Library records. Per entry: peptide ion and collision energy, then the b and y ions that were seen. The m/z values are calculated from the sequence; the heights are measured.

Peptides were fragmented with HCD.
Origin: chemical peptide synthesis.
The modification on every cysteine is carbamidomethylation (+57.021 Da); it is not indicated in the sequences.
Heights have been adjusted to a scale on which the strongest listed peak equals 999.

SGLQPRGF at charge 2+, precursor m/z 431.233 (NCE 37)
145.061 70 b2
166.086 110 y1
258.145 120 b3
379.209 60 y3
476.262 999 y4
604.320 410 y5
717.404 90 y6
774.426 50 y7

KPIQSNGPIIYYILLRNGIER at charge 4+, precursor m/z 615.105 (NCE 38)
175.119 370 y1
226.155 60 b2
339.239 80 b3
363.201 40 b7++
372.709 20 y6++
411.727 40 b8++
429.251 60 y7++
467.298 30 b4
474.267 80 y4
485.793 120 y8++
542.335 260 y9++
554.330 40 b5
588.310 60 y5
623.867 529 y10++
668.373 50 b6
705.399 999 y11++
725.394 390 b7
761.941 579 y12++
818.483 180 y13++
822.447 40 b8
867.009 50 y14++
895.520 40 y15++
935.531 240 b9
1048.615 70 b10

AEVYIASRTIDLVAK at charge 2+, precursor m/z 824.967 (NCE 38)
147.113 380 y1
201.087 889 b2
218.150 619 y2
300.155 529 b3
317.218 110 y3
430.302 100 y4
463.219 140 b4
545.329 30 y5
576.303 50 b5
610.320 10 b11++
647.340 20 b6
675.393 20 y12++
724.927 20 y13++
890.473 60 b8
915.562 10 y8
991.521 50 b9
1002.594 50 y9
1073.631 180 y10
1186.715 140 y11
1219.632 999 b11
1332.716 260 b12
1349.779 130 y12
1431.784 80 b13
1448.847 40 y13
1502.821 30 b14